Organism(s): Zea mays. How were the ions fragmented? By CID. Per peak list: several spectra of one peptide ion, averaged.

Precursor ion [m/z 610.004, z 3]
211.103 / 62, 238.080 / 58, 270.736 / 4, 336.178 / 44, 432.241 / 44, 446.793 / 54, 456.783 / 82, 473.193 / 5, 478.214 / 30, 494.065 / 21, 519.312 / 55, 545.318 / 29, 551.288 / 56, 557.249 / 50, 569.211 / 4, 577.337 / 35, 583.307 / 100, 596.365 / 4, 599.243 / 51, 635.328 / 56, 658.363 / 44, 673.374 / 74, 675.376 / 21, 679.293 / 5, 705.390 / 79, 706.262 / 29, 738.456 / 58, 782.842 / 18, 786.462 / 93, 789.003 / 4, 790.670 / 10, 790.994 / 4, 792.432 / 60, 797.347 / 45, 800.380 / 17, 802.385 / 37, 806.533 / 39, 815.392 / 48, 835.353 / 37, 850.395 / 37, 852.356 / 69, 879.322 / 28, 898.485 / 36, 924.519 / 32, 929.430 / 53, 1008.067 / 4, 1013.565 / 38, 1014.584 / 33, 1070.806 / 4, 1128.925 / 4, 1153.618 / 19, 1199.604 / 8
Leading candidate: TQGTGALWNLIQLVGEK
Confidence: probable, 90%
Other contenders: none
Matched intensity: 21%
Cleavages seen: 6 of 16
Order not shown by the fragments: T1-W8, V14-K17
Fragment annotation: 786.46 y7; 673.37 y6; 929.43 b9; 815.39 b8; 432.24 y4; 1013.57 y9; 1014.58 y9 iso1; 545.32 y5